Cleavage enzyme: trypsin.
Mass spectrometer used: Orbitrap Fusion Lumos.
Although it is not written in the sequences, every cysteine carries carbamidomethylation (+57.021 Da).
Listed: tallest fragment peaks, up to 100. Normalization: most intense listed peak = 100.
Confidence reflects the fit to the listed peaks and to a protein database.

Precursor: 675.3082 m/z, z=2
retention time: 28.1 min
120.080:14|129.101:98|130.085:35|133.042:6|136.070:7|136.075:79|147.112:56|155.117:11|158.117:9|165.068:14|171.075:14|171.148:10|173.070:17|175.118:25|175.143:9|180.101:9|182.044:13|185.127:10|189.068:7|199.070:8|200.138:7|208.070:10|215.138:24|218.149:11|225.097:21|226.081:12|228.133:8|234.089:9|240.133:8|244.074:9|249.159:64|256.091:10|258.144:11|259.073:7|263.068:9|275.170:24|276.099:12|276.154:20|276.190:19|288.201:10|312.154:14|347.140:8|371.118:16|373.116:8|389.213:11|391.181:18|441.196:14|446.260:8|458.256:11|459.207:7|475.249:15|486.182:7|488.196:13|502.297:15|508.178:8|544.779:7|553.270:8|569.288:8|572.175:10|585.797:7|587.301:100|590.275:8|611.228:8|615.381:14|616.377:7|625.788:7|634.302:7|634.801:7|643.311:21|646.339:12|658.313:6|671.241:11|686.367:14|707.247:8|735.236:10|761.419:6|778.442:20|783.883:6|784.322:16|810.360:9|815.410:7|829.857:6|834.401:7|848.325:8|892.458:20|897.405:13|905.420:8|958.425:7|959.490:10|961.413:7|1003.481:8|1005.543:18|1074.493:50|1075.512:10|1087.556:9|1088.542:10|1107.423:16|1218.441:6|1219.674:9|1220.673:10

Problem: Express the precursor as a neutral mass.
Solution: In daltons, 1348.602, from (m/z − 1.00728) × 2.

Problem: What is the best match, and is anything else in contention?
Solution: DM[+15.9949]GDHYLLNGAK
How sure: 99%

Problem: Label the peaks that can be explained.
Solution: 129.101 y1-H2O+, 136.075 imm. Y, 147.112 y1+, 130.085 y1-NH3+, 275.170 y3+, 643.311 precursor-CH4SO++, 778.442 y7+, 371.118 b4-CH4SO+, 784.322 b7-CH4SO+, 502.297 y5+, 615.381 y6+, 897.405 b8-CH4SO+, 671.241 b6-CH4SO+, 218.149 y2+, 258.144 y3-NH3+, 389.213 y4+, 458.256 y8++, 256.091 b3-CH4SO+, 735.236 b6+, 572.175 b5+, 263.068 b2+, 1087.556 y10+, 707.247 a6+, 508.178 b5-CH4SO+, 199.070 b2-CH4SO+, 848.325 b7+, 961.413 b8+, 200.138 y2-H2O+, 761.419 y7-NH3+